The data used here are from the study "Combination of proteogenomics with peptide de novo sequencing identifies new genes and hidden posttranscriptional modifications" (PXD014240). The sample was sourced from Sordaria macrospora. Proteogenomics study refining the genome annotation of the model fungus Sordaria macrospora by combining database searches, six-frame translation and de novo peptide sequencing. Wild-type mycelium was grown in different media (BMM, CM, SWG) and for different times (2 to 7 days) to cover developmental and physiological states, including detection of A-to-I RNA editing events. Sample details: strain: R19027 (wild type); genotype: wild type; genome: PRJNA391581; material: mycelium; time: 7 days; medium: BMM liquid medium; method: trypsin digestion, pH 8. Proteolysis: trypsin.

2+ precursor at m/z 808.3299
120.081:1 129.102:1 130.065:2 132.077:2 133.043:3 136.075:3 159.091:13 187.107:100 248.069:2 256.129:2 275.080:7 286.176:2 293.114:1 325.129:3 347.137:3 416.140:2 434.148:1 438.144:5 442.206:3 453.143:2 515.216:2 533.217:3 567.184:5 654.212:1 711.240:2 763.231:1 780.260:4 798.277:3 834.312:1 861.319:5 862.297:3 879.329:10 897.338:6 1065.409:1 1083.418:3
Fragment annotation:
* 187.11 = y_2 +PA
* 286.18 = y_3 +V
* 275.08 = b_2 +NC(cam)
* 438.14 = b_3 +Y
* 567.18 = b_4 +E
* 654.21 = b_5 +S
* 711.24 = b_6 +G
* 798.28 = b_7 +S
* 897.34 = b_8 +V
* 1083.42 = b_9 +W
* 780.26 = b_7-H2O
* 879.33 = b_8-H2O
* 1065.41 = b_9-H2O
* 248.07 = internal SC(cam)
* 293.11 = internal YE
* 347.14 = internal SC(cam)V
* 416.14 = internal WSC(cam)-H2O
* 434.15 = internal WSC(cam)
* 453.14 = internal C(cam)YE
* 533.22 = internal VWSC(cam)
* 133.04 = imm. C(cam)
* 136.08 = imm. Y
* 159.09 = imm. W
Hits: {"NC(cam)YESGSVWSC(cam)VPA": "99%"}
Elemental formula: C68H98N18O24S2
Calculated monoisotopic mass: 1614.6443 Da
Intensity explained: 87%
Protein match: Carboxypeptidase (SMACR_01911, A0A8S8ZX07)
Protein positions: 355-368
Measured neutral mass: 1614.645 Da
Cleavage: one end was not made by the enzyme
Order not shown by the fragments: N1-C2, S10-C11, P13-A14